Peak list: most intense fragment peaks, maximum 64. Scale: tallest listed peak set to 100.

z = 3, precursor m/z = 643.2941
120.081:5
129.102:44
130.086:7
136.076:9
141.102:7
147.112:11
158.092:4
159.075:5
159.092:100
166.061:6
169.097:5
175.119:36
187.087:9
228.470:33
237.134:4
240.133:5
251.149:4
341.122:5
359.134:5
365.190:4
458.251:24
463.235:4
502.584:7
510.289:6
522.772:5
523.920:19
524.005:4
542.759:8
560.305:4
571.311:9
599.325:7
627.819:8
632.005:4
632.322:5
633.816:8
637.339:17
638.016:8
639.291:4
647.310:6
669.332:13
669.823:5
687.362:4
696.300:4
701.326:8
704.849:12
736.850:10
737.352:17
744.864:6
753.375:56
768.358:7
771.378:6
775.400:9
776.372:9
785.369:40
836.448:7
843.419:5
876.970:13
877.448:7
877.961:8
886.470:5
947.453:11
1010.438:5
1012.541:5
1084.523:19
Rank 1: DGWPAM[Oxidation]GIHGDKSQQER
Certainty: 99%
Runners-up: nothing close
Mods: oxidation on M6 | Molecular formula: C80H122N26O28S | Theoretical neutral mass: 1926.8643 Da | Error: -2.0 ppm | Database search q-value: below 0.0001 | Neutral mass: 1926.860 Da
Fragment ions: y1 +R (175.119); y5 (647.310); y6 +K (775.400); y8 +GD (947.453); y9 +H (1084.523); y9^2+ (542.759); y11^2+ +GI (627.819); y12^2+ +M[Oxidation] (701.326); y13^2+ +A (736.850); y14^2+ +P (785.369); y14^3+ (523.920); b3 +DGW (359.134); y1-NH3 (158.092); y12-CH4SO^2+ (669.332); y13-CH4SO^2+ (704.849); y14-CH4SO^2+ (753.375); y14-H2O^2+ (776.372); b3-H2O (341.122); int(GIHG) (365.190); immonium W (159.092); y13^2+ iso1 (737.352)

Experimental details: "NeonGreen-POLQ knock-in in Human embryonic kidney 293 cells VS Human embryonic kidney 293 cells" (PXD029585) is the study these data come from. Derived from Homo sapiens. Digestion: trypsin. Recorded with HCD fragmentation (instrument: Orbitrap Exploris 480).